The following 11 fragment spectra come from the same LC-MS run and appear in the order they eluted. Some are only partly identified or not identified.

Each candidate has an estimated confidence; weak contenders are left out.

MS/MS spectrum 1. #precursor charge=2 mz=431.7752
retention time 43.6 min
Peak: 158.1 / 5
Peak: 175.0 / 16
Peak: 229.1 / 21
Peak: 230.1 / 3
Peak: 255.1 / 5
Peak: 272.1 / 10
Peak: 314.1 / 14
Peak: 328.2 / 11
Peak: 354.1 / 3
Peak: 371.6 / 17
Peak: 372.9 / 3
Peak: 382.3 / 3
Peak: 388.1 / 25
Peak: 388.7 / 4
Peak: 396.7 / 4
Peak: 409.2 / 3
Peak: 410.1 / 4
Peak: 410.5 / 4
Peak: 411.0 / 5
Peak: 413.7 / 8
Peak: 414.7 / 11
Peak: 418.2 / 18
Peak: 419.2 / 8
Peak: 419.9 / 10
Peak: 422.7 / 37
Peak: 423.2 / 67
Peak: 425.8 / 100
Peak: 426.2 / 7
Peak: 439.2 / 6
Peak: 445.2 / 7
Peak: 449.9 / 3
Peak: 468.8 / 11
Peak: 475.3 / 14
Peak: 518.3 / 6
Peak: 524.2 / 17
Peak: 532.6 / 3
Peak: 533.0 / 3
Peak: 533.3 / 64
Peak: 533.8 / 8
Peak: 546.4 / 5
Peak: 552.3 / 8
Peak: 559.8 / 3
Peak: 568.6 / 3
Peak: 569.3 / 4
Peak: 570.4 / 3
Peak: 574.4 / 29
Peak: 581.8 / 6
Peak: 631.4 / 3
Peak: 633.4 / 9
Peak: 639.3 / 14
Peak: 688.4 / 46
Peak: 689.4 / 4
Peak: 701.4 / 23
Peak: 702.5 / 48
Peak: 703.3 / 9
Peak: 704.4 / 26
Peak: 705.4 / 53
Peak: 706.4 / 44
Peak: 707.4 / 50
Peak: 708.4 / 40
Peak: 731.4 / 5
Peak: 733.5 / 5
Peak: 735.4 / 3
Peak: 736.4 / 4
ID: unassigned

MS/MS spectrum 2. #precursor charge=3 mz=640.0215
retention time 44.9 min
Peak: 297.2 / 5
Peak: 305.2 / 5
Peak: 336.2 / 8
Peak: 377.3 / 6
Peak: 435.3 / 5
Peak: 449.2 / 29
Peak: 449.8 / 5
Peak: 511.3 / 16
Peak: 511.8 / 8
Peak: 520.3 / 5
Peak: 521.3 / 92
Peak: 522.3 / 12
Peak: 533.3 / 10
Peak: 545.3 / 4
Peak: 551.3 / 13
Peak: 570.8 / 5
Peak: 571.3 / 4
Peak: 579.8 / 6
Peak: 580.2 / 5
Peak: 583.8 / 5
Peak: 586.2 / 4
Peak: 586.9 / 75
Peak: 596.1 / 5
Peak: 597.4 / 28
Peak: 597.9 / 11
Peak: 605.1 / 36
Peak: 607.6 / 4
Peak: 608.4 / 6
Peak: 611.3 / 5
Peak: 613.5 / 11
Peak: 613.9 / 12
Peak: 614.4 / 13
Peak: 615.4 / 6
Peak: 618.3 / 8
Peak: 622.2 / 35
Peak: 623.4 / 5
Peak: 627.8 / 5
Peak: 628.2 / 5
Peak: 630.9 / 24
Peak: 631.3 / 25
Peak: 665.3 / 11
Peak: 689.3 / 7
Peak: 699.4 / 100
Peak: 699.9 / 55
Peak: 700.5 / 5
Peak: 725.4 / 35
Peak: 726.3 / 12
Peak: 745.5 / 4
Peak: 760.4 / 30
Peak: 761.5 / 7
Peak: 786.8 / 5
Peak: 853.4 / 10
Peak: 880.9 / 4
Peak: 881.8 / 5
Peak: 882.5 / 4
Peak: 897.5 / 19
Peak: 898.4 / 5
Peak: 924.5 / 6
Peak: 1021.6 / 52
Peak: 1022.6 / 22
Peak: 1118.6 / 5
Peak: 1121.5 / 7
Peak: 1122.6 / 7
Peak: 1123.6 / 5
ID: [+304.2071]-TDPAAHPAQPPASVVR
Estimated confidence: firm
Lower-ranked matches: -
Calculated monoisotopic mass: 1917.0393 Da; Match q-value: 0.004; Taxon: Streptomyces formicae
Annotation:
Peak: 297.2 / 5 "unknown"
Peak: 305.2 / 5 "unknown"
Peak: 336.2 / 8 "unknown"
Peak: 377.3 / 6 "unknown"
Peak: 435.3 / 5 "unknown"
Peak: 449.2 / 29 "b6++"
Peak: 449.8 / 5 "unknown"
Peak: 511.3 / 16 "y10++"
Peak: 511.8 / 8 "unknown"
Peak: 520.3 / 5 "unknown"
Peak: 521.3 / 92 "b2"
Peak: 522.3 / 12 "b2 isotope"
Peak: 533.3 / 10 "b8++"
Peak: 545.3 / 4 "unknown"
Peak: 551.3 / 13 "unknown"
Peak: 570.8 / 5 "unknown"
Peak: 571.3 / 4 "unknown"
Peak: 579.8 / 6 "y11++"
Peak: 580.2 / 5 "unknown"
Peak: 583.8 / 5 "unknown"
Peak: 586.2 / 4 "unknown"
Peak: 586.9 / 75 "unknown"
Peak: 596.1 / 5 "unknown"
Peak: 597.4 / 28 "b9++"
Peak: 597.9 / 11 "unknown"
Peak: 605.1 / 36 "unknown"
Peak: 607.6 / 4 "unknown"
Peak: 608.4 / 6 "unknown"
Peak: 611.3 / 5 "unknown"
Peak: 613.5 / 11 "unknown"
Peak: 613.9 / 12 "unknown"
Peak: 614.4 / 13 "unknown"
Peak: 615.4 / 6 "unknown"
Peak: 618.3 / 8 "b3"
Peak: 622.2 / 35 "unknown"
Peak: 623.4 / 5 "unknown"
Peak: 627.8 / 5 "unknown"
Peak: 628.2 / 5 "unknown"
Peak: 630.9 / 24 "unknown"
Peak: 631.3 / 25 "unknown"
Peak: 665.3 / 11 "unknown"
Peak: 689.3 / 7 "b4"
Peak: 699.4 / 100 "y14++"
Peak: 699.9 / 55 "unknown"
Peak: 700.5 / 5 "unknown"
Peak: 725.4 / 35 "y7"
Peak: 726.3 / 12 "y7 isotope"
Peak: 745.5 / 4 "unknown"
Peak: 760.4 / 30 "b5"
Peak: 761.5 / 7 "b5 isotope"
Peak: 786.8 / 5 "unknown"
Peak: 853.4 / 10 "y8"
Peak: 880.9 / 4 "unknown"
Peak: 881.8 / 5 "unknown"
Peak: 882.5 / 4 "unknown"
Peak: 897.5 / 19 "b6"
Peak: 898.4 / 5 "b6 isotope"
Peak: 924.5 / 6 "y9"
Peak: 1021.6 / 52 "y10"
Peak: 1022.6 / 22 "y10 isotope"
Peak: 1118.6 / 5 "unknown"
Peak: 1121.5 / 7 "unknown"
Peak: 1122.6 / 7 "unknown"
Peak: 1123.6 / 5 "unknown"

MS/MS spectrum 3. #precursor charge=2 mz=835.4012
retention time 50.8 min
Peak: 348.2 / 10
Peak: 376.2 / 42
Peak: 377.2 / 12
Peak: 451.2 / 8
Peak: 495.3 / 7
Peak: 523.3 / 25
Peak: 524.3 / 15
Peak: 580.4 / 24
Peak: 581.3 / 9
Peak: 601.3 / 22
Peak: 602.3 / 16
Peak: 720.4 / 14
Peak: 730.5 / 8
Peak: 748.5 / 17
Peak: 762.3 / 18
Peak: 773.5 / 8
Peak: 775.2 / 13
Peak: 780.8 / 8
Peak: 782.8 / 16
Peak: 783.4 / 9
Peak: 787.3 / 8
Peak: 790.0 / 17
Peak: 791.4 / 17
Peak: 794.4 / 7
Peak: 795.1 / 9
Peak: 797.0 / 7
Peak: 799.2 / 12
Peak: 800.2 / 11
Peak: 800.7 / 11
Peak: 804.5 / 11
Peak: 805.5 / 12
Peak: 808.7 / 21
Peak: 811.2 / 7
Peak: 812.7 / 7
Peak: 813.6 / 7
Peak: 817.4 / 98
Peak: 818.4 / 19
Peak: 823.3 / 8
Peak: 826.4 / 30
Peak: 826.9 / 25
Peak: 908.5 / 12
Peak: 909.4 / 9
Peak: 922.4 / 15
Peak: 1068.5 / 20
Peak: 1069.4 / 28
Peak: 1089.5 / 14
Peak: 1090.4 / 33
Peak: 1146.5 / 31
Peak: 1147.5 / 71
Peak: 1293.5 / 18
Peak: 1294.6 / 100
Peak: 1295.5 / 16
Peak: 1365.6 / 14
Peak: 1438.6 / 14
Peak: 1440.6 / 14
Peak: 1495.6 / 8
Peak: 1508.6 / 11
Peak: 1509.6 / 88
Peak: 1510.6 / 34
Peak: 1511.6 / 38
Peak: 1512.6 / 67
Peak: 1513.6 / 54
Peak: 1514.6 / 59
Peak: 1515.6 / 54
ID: unidentified

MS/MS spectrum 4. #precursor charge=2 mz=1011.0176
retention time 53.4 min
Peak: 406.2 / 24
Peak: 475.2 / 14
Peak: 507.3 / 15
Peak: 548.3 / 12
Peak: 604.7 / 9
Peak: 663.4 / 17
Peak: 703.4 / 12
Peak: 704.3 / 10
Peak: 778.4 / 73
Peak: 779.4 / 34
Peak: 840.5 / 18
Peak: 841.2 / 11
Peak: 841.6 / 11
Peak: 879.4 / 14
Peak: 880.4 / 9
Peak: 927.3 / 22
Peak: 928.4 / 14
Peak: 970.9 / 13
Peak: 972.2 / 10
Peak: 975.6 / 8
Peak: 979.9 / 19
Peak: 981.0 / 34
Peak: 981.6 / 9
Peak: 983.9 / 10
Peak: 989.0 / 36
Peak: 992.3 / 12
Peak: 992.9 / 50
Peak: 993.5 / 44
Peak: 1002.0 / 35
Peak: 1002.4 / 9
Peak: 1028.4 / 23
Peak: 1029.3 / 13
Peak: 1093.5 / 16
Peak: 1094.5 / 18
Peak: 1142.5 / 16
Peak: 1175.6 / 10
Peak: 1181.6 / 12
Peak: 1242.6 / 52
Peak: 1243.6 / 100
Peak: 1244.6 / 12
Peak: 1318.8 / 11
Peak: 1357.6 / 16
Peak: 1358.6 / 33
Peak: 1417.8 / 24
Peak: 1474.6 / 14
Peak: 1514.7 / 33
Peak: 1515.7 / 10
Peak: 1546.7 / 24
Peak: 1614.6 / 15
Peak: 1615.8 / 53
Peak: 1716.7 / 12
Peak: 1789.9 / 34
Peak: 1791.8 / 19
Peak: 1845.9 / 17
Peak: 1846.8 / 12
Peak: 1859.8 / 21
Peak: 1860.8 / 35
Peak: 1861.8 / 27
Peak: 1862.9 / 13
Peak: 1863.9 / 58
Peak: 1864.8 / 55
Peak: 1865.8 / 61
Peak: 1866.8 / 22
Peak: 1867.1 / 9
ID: no reliable match

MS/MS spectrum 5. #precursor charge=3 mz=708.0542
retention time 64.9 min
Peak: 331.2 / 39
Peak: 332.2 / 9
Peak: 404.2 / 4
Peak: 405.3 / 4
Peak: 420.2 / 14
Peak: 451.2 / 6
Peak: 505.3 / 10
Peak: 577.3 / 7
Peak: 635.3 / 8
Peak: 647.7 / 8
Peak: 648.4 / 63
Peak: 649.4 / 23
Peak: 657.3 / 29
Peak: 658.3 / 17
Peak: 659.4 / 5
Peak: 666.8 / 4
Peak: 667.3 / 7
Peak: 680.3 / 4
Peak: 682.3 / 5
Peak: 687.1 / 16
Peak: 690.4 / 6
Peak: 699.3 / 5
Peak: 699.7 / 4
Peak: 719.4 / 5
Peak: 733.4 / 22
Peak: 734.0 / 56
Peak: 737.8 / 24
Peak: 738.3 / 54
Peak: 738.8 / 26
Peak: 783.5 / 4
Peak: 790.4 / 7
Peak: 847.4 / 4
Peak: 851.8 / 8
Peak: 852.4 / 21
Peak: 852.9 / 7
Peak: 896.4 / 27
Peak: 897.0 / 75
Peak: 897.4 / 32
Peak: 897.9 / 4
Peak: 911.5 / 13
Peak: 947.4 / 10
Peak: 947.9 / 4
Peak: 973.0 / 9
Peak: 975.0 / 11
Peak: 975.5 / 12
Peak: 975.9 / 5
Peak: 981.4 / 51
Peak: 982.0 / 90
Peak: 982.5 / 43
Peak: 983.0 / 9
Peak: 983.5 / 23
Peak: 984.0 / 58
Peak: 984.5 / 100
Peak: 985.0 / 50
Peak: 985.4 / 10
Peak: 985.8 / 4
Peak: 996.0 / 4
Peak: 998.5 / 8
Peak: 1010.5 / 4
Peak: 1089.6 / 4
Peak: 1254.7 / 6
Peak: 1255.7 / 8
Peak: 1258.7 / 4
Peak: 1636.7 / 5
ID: [+304.2071]-DLDAAGWK[+304.2071]PGGDGVR
Estimated confidence: good
Lower-ranked matches: -
Calculated monoisotopic mass: 2121.1464 Da; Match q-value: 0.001; Taxon: Streptomyces formicae
Annotation:
Peak: 331.2 / 39 "y3"
Peak: 332.2 / 9 "unknown"
Peak: 404.2 / 4 "unknown"
Peak: 405.3 / 4 "unknown"
Peak: 420.2 / 14 "b1"
Peak: 451.2 / 6 "unknown"
Peak: 505.3 / 10 "a2"
Peak: 577.3 / 7 "unknown"
Peak: 635.3 / 8 "unknown"
Peak: 647.7 / 8 "unknown"
Peak: 648.4 / 63 "b3"
Peak: 649.4 / 23 "b3 isotope"
Peak: 657.3 / 29 "y7"
Peak: 658.3 / 17 "unknown"
Peak: 659.4 / 5 "unknown"
Peak: 666.8 / 4 "y10++"
Peak: 667.3 / 7 "unknown"
Peak: 680.3 / 4 "unknown"
Peak: 682.3 / 5 "unknown"
Peak: 687.1 / 16 "unknown"
Peak: 690.4 / 6 "unknown"
Peak: 699.3 / 5 "unknown"
Peak: 699.7 / 4 "unknown"
Peak: 719.4 / 5 "b4"
Peak: 733.4 / 22 "b8++"
Peak: 734.0 / 56 "unknown"
Peak: 737.8 / 24 "unknown"
Peak: 738.3 / 54 "y12++"
Peak: 738.8 / 26 "unknown"
Peak: 783.5 / 4 "unknown"
Peak: 790.4 / 7 "b5"
Peak: 847.4 / 4 "b6"
Peak: 851.8 / 8 "unknown"
Peak: 852.4 / 21 "y14++"
Peak: 852.9 / 7 "unknown"
Peak: 896.4 / 27 "unknown"
Peak: 897.0 / 75 "b12++"
Peak: 897.4 / 32 "unknown"
Peak: 897.9 / 4 "unknown"
Peak: 911.5 / 13 "unknown"
Peak: 947.4 / 10 "unknown"
Peak: 947.9 / 4 "unknown"
Peak: 973.0 / 9 "unknown"
Peak: 975.0 / 11 "b14++"
Peak: 975.5 / 12 "unknown"
Peak: 975.9 / 5 "unknown"
Peak: 981.4 / 51 "unknown"
Peak: 982.0 / 90 "unknown"
Peak: 982.5 / 43 "unknown"
Peak: 983.0 / 9 "unknown"
Peak: 983.5 / 23 "unknown"
Peak: 984.0 / 58 "unknown"
Peak: 984.5 / 100 "unknown"
Peak: 985.0 / 50 "unknown"
Peak: 985.4 / 10 "unknown"
Peak: 985.8 / 4 "unknown"
Peak: 996.0 / 4 "unknown"
Peak: 998.5 / 8 "unknown"
Peak: 1010.5 / 4 "unknown"
Peak: 1089.6 / 4 "y8"
Peak: 1254.7 / 6 "unknown"
Peak: 1255.7 / 8 "unknown"
Peak: 1258.7 / 4 "y9-NH3"
Peak: 1636.7 / 5 "unknown"

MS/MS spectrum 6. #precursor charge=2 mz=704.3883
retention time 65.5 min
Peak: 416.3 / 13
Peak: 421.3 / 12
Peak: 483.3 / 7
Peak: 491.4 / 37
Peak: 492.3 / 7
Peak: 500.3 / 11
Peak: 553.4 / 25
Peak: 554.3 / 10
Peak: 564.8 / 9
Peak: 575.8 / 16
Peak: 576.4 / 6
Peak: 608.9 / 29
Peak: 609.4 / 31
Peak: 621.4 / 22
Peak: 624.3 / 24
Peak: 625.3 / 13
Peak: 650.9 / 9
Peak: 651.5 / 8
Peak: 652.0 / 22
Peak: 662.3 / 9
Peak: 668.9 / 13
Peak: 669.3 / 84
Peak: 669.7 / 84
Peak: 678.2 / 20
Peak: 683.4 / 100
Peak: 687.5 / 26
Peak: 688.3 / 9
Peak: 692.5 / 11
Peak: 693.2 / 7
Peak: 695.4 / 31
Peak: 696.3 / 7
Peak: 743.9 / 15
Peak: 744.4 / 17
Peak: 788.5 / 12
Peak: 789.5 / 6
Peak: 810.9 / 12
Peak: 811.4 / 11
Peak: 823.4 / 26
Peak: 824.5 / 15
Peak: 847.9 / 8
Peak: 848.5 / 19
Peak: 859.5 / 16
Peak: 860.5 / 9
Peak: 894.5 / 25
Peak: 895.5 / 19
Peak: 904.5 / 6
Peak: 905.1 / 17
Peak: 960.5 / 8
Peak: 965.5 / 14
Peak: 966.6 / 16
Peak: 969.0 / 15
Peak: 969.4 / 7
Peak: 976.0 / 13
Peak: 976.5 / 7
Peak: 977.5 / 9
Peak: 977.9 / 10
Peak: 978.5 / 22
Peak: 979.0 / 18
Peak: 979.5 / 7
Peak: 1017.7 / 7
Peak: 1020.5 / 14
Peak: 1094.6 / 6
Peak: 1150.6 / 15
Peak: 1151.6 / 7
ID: no peptide assigned

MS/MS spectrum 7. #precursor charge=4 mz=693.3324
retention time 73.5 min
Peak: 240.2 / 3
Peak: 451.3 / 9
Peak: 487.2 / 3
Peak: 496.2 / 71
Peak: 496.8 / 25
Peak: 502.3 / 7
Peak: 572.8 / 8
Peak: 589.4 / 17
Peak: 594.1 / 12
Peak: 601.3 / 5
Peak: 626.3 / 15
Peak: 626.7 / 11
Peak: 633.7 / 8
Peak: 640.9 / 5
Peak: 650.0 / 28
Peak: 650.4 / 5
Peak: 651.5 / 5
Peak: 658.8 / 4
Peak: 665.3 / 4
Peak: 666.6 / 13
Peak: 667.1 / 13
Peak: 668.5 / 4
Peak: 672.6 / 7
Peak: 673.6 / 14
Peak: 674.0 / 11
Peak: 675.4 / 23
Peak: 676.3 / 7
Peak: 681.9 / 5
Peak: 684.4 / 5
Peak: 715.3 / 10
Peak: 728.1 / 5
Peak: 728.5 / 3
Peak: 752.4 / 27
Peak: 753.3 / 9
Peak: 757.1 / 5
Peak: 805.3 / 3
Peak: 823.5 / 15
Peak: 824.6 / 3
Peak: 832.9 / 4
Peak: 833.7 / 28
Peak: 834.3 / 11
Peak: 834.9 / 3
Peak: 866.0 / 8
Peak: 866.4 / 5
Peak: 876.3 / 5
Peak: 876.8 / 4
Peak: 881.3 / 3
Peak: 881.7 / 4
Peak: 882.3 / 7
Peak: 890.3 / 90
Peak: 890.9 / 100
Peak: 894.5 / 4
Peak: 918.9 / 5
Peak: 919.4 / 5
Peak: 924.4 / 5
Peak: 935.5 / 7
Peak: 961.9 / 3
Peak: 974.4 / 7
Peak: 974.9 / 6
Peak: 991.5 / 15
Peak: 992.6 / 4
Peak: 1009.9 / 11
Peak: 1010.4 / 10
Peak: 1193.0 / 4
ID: unassigned

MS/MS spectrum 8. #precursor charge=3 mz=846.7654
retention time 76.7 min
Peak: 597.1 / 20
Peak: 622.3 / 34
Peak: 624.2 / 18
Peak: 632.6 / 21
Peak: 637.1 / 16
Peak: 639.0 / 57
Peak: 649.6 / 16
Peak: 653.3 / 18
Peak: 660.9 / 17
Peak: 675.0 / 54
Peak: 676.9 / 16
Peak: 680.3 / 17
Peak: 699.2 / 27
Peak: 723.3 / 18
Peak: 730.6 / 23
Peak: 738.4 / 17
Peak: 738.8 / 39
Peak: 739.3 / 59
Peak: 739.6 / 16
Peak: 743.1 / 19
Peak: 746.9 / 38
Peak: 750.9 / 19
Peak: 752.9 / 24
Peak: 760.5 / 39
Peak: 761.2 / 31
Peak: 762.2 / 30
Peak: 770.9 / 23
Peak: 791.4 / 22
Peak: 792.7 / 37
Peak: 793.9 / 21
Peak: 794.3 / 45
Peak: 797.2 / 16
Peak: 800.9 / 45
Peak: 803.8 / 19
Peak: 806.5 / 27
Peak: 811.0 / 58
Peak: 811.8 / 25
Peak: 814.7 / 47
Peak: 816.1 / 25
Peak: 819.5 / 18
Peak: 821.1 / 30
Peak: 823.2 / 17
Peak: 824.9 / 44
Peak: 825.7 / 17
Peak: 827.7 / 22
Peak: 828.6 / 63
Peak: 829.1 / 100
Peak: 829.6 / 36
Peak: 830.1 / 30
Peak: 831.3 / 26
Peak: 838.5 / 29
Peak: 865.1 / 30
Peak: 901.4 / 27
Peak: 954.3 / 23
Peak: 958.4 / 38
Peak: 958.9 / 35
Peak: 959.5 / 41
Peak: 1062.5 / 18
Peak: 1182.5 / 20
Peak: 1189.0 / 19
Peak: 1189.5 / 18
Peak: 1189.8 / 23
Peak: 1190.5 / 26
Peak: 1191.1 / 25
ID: unknown

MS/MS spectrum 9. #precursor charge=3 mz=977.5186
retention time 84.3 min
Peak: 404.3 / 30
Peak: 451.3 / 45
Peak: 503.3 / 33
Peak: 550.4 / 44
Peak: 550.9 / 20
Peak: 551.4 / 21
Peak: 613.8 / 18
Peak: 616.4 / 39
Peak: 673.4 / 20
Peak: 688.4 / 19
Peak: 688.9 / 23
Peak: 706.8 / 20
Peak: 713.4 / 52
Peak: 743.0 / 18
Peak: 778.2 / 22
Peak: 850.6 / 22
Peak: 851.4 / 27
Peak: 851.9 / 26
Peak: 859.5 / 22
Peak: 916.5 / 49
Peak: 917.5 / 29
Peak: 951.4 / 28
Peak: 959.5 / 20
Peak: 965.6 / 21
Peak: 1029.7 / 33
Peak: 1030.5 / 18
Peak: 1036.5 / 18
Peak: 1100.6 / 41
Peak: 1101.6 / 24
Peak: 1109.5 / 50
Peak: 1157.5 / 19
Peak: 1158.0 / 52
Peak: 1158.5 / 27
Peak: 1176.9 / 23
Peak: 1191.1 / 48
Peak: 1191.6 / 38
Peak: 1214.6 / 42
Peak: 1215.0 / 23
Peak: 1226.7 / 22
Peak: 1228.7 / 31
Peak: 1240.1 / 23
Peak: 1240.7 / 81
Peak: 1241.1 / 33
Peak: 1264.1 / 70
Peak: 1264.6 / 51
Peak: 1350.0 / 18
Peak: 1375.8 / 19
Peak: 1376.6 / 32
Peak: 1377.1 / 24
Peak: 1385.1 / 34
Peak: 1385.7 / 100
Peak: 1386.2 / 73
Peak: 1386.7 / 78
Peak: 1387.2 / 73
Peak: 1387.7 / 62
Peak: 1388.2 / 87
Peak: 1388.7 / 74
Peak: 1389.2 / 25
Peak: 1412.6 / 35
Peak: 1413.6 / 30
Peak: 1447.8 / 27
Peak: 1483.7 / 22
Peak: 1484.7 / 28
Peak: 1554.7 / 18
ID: unknown

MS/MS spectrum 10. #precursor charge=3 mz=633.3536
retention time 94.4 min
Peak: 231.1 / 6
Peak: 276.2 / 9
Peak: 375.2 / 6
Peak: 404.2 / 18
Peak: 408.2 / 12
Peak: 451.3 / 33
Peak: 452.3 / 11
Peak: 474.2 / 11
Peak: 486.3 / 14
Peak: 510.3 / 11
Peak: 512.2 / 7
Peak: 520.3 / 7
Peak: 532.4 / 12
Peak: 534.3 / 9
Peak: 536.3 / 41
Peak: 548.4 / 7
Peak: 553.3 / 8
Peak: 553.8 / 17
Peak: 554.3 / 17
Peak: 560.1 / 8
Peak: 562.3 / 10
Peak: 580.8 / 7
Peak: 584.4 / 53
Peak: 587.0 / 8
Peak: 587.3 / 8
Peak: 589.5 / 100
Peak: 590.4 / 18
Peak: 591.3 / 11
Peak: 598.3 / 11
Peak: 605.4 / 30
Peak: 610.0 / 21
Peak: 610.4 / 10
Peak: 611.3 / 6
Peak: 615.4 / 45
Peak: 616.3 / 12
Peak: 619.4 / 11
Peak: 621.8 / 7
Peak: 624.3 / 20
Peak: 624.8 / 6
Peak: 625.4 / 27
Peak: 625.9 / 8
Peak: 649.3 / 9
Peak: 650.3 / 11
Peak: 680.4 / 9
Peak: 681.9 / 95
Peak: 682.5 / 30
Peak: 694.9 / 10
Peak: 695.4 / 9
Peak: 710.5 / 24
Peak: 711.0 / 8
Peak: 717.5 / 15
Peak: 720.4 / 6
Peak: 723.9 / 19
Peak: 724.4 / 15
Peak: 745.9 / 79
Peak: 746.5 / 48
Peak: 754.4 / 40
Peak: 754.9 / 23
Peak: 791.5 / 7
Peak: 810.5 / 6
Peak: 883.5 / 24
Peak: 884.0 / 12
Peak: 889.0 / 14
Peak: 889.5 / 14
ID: no peptide assigned

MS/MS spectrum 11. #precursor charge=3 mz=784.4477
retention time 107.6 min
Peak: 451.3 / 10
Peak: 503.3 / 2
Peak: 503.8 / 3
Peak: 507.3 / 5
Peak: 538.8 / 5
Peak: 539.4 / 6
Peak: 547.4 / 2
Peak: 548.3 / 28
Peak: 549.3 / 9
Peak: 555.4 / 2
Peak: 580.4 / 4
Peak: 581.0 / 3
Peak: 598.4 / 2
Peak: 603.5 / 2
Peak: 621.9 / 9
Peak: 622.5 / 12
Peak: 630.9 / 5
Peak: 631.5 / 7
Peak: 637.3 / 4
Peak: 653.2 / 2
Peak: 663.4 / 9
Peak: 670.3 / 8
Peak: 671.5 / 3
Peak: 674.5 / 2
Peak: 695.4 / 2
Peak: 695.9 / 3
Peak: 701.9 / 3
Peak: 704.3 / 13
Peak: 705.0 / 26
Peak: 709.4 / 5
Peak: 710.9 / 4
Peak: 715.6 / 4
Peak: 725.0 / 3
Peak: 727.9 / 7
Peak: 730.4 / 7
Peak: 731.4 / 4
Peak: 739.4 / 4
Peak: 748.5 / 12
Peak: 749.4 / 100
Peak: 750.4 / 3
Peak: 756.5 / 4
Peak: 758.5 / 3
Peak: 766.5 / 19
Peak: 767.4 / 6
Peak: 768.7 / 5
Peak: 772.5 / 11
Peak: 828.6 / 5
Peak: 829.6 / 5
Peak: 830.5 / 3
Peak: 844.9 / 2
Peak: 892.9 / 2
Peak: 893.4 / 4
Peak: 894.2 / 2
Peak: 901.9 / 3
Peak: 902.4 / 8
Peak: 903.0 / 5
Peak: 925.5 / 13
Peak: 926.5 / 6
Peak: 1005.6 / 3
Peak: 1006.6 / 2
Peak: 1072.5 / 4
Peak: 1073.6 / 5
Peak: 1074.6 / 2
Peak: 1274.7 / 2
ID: unassigned

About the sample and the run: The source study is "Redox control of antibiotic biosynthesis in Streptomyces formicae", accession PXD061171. The sample was sourced from Streptomyces formicae. The sample: material: whole-cell biomass; medium: SFM agar; time: 5 days growth. Digested with trypsin. Fragmentation was carried out by CID, with Orbitrap Eclipse as the instrument. Fragment m/z values are accurate only to about 0.5.